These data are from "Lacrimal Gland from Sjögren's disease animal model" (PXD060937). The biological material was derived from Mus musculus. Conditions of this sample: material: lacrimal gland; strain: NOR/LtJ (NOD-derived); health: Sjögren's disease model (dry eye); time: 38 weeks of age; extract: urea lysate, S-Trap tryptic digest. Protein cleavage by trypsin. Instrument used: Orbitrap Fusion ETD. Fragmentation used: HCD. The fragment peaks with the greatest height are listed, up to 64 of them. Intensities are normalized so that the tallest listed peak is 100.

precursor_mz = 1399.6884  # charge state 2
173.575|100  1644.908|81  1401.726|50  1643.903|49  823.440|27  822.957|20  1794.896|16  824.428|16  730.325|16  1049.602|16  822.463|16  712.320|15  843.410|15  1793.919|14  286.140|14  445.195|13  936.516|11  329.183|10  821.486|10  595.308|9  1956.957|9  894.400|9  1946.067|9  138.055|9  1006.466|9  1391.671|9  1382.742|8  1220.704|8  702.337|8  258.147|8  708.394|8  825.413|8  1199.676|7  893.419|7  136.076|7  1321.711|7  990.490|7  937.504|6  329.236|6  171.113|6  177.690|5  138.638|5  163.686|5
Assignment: DGILSDEIYC(mmts)PPETAVLLGSYAVQAK
Confidence: high, 90%
Modified residues: methylthio (MMTS) blocking on C10
Mass error: +2.4 ppm
Explained intensity: 46%
Bonds covered: 8 of 25
Labelled peaks: 1644.908 y16+i, 1643.903 y16, 823.440 y8, 730.325 b7, 1049.602 y10, 822.463 y16^2, 712.320 b7-H2O, 843.410 b8, 286.140 b3, 445.195 internal-LSDE, 936.516 y9, 329.183 y3-NH3, 595.308 internal-PPETAV, 1006.466 b9, 258.147 a3, 136.076 Y immonium